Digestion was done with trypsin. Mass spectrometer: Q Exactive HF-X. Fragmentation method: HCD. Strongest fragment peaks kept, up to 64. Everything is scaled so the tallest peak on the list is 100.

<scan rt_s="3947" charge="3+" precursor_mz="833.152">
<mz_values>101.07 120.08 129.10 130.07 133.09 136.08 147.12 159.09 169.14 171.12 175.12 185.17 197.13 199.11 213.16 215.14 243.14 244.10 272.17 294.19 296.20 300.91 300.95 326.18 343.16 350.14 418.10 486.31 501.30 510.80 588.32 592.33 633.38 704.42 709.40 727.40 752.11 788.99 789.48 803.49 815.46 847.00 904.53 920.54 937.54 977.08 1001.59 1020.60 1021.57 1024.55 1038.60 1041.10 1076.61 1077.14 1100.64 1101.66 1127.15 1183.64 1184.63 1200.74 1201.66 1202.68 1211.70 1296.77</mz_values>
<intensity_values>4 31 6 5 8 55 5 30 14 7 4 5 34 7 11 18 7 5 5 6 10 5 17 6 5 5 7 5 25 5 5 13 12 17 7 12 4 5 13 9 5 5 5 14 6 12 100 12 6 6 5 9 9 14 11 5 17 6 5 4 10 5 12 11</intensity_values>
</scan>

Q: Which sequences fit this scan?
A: VLLGDQTPITYPVVPTVAFTLPR (99%)

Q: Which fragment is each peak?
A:
mz,ion
1001.59,y9
136.08,imm. Y
197.13,internal PV
120.08,imm. F
501.30,y9++
215.14,internal IT
704.42,y6
169.14,internal PV-CO
1020.60,b10-H2O
633.38,y5
727.40,b7
1296.77,y12
213.16,b2
296.20,internal PVV
1201.66,b11
803.49,y7
199.11,internal TP
709.40,b7-H2O
171.12,internal LG
1183.64,b11-H2O
1021.57,b10-NH3
937.54,b9
486.31,y4
185.17,a2
272.17,y2
244.10,internal DQ
1038.60,b10
904.53,y8
1184.63,b11-NH3
101.07,imm. Q
175.12,y1

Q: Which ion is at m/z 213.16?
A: m/z: 213.16 | Ion: b2 | Description: the first 2 residues (VL), charge 1+

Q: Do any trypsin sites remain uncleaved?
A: There are none.

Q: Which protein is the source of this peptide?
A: NAD(P)/FAD-dependent oxidoreductase (KIJ12_05570, A0A9Q3SXE1, Leuconostoc gasicomitatum), residues 321 to 343.